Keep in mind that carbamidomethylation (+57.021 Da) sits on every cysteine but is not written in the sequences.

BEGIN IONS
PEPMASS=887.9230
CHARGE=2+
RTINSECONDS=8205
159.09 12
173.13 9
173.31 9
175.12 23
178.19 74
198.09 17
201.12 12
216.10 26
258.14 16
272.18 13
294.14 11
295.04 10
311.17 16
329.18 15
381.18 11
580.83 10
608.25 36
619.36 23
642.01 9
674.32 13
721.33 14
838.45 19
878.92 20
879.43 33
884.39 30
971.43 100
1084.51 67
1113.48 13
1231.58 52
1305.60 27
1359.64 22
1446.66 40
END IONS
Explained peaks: 175.12: y1; 608.25: y5; 721.33: y6; 884.39: y7; 971.43: y8; 1084.51: y9; 1231.58: y10; 1359.64: y11; 1446.66: y12; 216.10: b2; 329.18: b3; 198.09: b2-18; 311.17: b3-18; 674.32: b6-17; 878.92: precursor-18(2+); 173.13: internal SL-28; 201.12: internal SL; 879.43: precursor-18(2+) 13C
Matches:
  QSLSQFLSYLSACDR (99%)
Modifications: only the fixed ones
Formula: C76H119N21O26S
Monoisotopic mass: 1773.8356 Da
Precursor mass error: -2.3 ppm
Backbone bonds with an ion: 10 of 14
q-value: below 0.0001
Protein match: Ubiquitin-associated protein 1-like (UBAP1L, F5GYI3)
Location: 299-313
Stretches of unproven order: Q1-S2, S11-D14

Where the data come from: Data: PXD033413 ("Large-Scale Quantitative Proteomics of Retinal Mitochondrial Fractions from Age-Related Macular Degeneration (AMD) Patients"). The sample derives from Homo sapiens. Sample details: material: retinal pigment epithelium, organelle-enriched fraction; clinical group: early AMD (Minnesota Grading System stage 2). Protein cleavage by trypsin. Data acquired on Orbitrap Fusion Lumos.